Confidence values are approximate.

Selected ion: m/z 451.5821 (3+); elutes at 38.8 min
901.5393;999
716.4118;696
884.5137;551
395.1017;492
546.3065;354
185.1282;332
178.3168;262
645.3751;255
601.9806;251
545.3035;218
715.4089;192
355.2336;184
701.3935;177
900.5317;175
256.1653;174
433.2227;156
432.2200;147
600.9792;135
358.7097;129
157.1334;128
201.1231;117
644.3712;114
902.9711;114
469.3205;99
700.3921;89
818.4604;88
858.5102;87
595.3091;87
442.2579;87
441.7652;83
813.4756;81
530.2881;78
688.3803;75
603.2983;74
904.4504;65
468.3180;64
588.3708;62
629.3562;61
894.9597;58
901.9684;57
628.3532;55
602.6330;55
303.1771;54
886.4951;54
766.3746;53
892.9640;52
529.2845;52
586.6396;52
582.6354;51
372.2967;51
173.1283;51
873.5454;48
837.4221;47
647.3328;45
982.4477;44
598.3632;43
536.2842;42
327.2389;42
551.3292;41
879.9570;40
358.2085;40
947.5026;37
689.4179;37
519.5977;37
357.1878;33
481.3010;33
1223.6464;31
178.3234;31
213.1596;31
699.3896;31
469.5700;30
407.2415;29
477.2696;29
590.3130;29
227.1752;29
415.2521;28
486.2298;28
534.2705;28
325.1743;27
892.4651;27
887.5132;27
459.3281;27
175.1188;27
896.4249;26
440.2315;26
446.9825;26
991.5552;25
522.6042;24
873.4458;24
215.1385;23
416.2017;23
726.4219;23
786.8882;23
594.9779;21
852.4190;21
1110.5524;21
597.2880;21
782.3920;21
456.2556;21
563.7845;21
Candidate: LLKSETEEYLK
Conf.: 0.90
Modified residues: none; Formula: C61H101N13O21; Calculated mass: 1351.7235 Da; Share of listed intensity explained: 6%; Cleavages seen: 8 of 10; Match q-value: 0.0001; Residues whose order the peaks leave open: Y9-L10
Peak identities:
ion	m/z
c7	818.46
c5	588.37
z6	766.37
c3	372.30
z8	982.45
z4	536.28
c8	947.50
c6	689.42
c10	1223.65
z3	407.24
b2	227.18
c4	459.33
z7+H	896.42
y6	782.39
y9++	563.78

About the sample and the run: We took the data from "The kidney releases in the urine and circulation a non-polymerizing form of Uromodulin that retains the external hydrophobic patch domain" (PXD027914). Sample details: organism: Homo sapiens; method: Orbitrap Fusion Lumos, trypsin digest, EThcD. enzyme=trypsin. The spectra were recorded with EThcD fragmentation.